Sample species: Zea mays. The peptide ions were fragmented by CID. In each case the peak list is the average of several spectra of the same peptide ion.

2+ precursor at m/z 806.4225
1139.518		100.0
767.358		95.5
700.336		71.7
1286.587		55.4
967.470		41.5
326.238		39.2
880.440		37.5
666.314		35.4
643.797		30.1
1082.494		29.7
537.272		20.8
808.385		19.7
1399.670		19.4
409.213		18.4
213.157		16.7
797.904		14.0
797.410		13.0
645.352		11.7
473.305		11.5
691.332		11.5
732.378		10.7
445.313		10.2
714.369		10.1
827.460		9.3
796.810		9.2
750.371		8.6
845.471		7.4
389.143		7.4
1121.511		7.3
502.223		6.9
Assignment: LVLFGDSITEQSFR
Conf.: high
PTMs: none | Explained intensity: 93% | Order not shown by the fragments: L1-V2, S12-R14
Peak annotations:
mz,ion
1139.518,y10
767.358,y6
700.336,y12++
1286.587,y11
967.470,y8
326.238,b3
880.440,y7
666.314,y5
643.797,y11++
1082.494,y9
537.272,y4
1399.670,y12
409.213,y3
213.157,b2
797.904,precursor-NH3++
797.410,precursor-H2O++
645.352,b6
473.305,b4
691.332,y12-H2O++
732.378,b7
445.313,a4
714.369,b7-H2O
827.460,b8-H2O
845.471,b8
1121.511,y10-H2O